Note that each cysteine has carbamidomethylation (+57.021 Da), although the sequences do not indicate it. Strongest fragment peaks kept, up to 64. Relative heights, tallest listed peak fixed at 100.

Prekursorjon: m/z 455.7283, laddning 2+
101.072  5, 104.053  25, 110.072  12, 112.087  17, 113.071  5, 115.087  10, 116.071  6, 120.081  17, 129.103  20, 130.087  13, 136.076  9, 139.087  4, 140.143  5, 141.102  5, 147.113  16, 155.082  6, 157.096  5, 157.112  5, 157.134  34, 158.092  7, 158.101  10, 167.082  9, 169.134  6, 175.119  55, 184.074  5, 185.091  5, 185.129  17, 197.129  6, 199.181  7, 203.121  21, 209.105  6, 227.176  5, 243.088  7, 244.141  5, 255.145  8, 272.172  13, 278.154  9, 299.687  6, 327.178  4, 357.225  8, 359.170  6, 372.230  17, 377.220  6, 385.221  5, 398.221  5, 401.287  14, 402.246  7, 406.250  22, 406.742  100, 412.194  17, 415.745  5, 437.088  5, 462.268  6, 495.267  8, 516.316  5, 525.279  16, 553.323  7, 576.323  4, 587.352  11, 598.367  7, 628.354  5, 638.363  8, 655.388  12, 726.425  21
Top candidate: S[Phospho]RADLIR
Estimated confidence: almost certain, 99%
Molecular formula: C34H64N13O14P
Error: -1.4 ppm
Intensity explained: 39%
Measured neutral mass: 909.442 Da
Order not fixed by the main ion series: none
Peak annotations: 175.12: y(1), 401.29: y(3), 516.32: y(4), 587.35: y(5), 372.23: y(6)(2+), 157.11: y(1)-H2O, 158.09: y(1)-NH3, 726.43: y(6)-NH3, 412.19: b(4)-H3PO4, 525.28: b(5)-H3PO4, 638.36: b(6)-H3PO4, 406.74: precursor-H3PO4(2+), 112.09: Imm-R-NH3

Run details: Biological source: Neurospora crassa. Experimental condition: strain: FGSC 2489; genotype: wild type; medium: Vogel's salts, pre-grown on 2% sucrose; treatment: no carbon; time: 1 hour; extract: IMAC phosphopeptide enrichment. What were the spectra measured on? Q Exactive.